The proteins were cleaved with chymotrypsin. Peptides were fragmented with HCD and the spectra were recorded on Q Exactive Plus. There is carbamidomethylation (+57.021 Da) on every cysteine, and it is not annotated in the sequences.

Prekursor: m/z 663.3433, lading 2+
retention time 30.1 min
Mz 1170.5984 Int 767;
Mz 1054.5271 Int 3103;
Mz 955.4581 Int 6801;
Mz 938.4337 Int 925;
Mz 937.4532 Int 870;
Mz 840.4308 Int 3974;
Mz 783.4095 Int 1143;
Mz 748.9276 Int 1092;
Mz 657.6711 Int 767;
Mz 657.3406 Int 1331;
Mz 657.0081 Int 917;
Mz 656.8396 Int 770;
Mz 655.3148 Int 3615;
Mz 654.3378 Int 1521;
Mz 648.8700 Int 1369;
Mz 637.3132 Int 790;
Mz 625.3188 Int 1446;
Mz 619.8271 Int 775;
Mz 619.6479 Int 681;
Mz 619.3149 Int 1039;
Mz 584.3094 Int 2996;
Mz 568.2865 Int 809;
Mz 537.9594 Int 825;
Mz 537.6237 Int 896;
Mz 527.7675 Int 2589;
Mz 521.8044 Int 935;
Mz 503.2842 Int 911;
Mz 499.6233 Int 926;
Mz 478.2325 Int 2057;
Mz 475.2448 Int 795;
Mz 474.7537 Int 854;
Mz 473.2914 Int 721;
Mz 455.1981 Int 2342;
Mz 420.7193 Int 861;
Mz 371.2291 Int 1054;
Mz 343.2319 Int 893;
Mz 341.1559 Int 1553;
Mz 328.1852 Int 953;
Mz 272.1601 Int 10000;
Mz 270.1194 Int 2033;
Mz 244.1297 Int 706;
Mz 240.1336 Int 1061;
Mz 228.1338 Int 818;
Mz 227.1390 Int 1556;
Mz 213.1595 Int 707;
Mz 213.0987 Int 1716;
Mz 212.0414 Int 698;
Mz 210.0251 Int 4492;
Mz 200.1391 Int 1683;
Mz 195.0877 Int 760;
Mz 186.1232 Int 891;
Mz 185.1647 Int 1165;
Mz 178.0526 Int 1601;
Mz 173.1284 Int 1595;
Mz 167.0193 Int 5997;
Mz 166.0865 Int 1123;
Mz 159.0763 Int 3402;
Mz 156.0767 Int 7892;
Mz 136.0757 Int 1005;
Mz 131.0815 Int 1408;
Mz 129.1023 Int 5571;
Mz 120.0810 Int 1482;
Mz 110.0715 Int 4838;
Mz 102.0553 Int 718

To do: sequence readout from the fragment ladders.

A neutral mass of 1324.672 Da follows from the precursor at m/z 663.3433 with charge 2+.

From a start of water plus a proton (19.018), the y ions read from the C-terminal end:
y1 156.0767: +137.0589 = H
y2 213.0987: +57.0220 = G
y3 270.1194: +57.0207 = G
y4 341.1559: +71.0365 = A
y5 455.1981: +114.0422 = N
y6 568.2865: +113.0884 = L/I
y7 655.3148: +87.0283 = S
y8 783.4095: +128.0947 = K
y9 840.4308: +57.0213 = G
y10 955.4581: +115.0273 = D
y11 1054.5271: +99.0690 = V
The last y ion falls 271.15 short of MH+, which corresponds to unidentified residues

b ladder from the N-terminus, baseline proton = 1.007:
b2 159.0763: +158.0690 = possibly A + S, or G + T
b3 272.1601: +113.0838 = L/I
b4 371.2291: +99.0690 = V

From these steps alone: (158.0690 Da)LVDGKSLNAGGH. Leu and Ile weigh the same, so both are written L.

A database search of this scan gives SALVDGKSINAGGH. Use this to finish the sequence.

- SA: calculated 158.069, observed 158.0690
The peptide's calculated mass is 1324.674 Da.

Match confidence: confident, 99%
Ions assigned: 110.0715 is immonium H, 131.0815 is a2+, 156.0767 is y1+, 159.0763 is b2+, 185.1647 is internal LV-CO, 186.1232 is internal GK, 195.0877 is y2-H2O+, 200.1391 is internal IN-CO, 213.0987 is y2+, 213.1595 is internal LV, 228.1338 is internal IN, 270.1194 is y3+, 272.1601 is b3+, 328.1852 is internal LVD, 341.1559 is y4+, 343.2319 is a4+, 371.2291 is b4+, 420.7193 is y9++, 455.1981 is y5+, 478.2325 is y10++, 527.7675 is y11++, 568.2865 is y6+, 584.3094 is y12++, 619.8271 is y13++, 654.3378 is parent-H2O++, 655.3148 is y7+, 783.4095 is y8+, 840.4308 is y9+, 937.4532 is y10-H2O+, 938.4337 is y10-NH3+, 955.4581 is y10+, 1054.5271 is y11+